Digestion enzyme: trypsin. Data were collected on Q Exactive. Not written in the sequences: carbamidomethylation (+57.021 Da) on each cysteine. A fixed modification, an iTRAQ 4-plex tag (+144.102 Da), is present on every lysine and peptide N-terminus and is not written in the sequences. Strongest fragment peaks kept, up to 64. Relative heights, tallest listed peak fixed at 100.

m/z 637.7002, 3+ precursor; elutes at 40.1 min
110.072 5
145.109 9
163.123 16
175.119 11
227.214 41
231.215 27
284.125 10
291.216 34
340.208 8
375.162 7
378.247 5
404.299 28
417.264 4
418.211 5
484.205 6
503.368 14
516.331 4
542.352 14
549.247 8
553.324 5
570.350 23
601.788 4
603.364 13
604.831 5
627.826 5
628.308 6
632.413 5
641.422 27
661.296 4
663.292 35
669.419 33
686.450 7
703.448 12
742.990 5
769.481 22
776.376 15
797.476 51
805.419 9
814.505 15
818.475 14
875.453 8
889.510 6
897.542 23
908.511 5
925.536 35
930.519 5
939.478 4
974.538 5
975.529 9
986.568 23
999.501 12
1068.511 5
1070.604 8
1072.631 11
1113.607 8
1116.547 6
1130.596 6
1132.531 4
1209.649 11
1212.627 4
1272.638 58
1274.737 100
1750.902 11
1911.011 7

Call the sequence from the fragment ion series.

The neutral mass calculated from the precursor m/z 637.7002 and charge 3+ is 1910.079 Da.

The y series is read from the C-terminus and starts from water plus a proton (19.018):
y1 291.216: +272.198 = K(+144.10)
y2 404.299: +113.083 = L/I
y3 503.368: +99.069 = V
y4 632.413: +129.045 = E
y5 703.448: +71.035 = A
y6 818.475: +115.027 = D
y7 889.510: +71.035 = A
y8 986.568: +97.058 = P
How far from the last y ion to MH+? 924.52 = a stretch that the mass alone does not identify

b ladder (N-terminus first), start = proton (1.007):
b? 570.350: +569.343 = a stretch that the mass alone does not identify
b? 669.419: +99.069 = V
b? 797.476: +128.057 = Q
b? 925.536: +128.060 = Q

Partial sequence: [gap 569.343]VQQPADAEVLK. Read L as L or I.

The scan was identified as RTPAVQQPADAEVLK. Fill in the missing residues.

[+144.1021]-RTPA accounts for the 569.343 gap (calc. 569.341).
Peptide mass: 1910.083 Da (calculated).

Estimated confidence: 99%
Peak annotations: cleaved tag = 145.109; int. PAD = 284.125; y1 = 291.216; y2 = 404.299; int. PADAE = 484.205; y3 = 503.368; a4 = 542.352; b4-NH3 = 553.324; b4 = 570.350; b10 2+ = 604.831; y4 = 632.413; a5 = 641.422; b5 = 669.419; y5 = 703.448; a6 = 769.481; b6 = 797.476; y6 = 818.475; y7 = 889.510; a7 = 897.542; b7-NH3 = 908.511; b7 = 925.536; y8 = 986.568